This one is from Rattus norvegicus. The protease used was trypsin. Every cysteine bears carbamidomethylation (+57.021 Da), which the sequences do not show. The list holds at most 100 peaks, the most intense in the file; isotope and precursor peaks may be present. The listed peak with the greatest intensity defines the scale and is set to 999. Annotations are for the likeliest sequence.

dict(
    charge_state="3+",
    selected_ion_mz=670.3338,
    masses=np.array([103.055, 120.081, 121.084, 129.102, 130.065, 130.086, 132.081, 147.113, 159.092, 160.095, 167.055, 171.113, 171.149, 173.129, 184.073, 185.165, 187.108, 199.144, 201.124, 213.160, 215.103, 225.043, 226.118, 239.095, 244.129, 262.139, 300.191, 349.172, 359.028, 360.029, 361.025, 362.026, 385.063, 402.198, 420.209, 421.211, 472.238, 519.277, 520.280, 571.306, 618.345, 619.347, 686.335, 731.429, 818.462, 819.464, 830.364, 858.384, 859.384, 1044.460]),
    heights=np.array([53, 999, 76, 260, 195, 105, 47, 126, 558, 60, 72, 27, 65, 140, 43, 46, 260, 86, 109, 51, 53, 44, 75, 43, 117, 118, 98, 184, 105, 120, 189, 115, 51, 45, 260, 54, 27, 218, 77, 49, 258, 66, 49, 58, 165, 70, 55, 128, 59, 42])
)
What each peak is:
immonium F 120.081
immonium F M+1 121.084
y1-H2O 129.102
y1-NH3 130.086
y1 147.113
immonium W 159.092
immonium W M+1 160.095
internal VA 171.113
internal VV-CO 171.149
internal SI-CO 173.129
internal IV-CO 185.165
a2 187.108
internal VV 199.144
internal SI 201.124
internal IV 213.160
b2 215.103
y2-H2O 244.129
y2 262.139
internal SIV 300.191
y3 349.172
y4-H2O 402.198
y4 420.209
y4 M+1 421.211
internal DKLN[Deamidated] 472.238
y5 519.277
y5 M+1 520.280
b5 571.306
y6 618.345
y6 M+1 619.347
b6 686.335
y7 731.429
y8 818.462
y8 M+1 819.464
b8 858.384
b8 M+1 859.384
b9 1044.460
Best match: DVDKLN[Deamidated]GDWFSIVVASDK
Chance of being right: 0.98
Alternatives: none
Chemical formula: C90H137N21O31; Calculated monoisotopic mass: 2007.9789 Da; Error: +0.3 ppm; Intensity explained: 81%; Cleavages seen: 13 of 17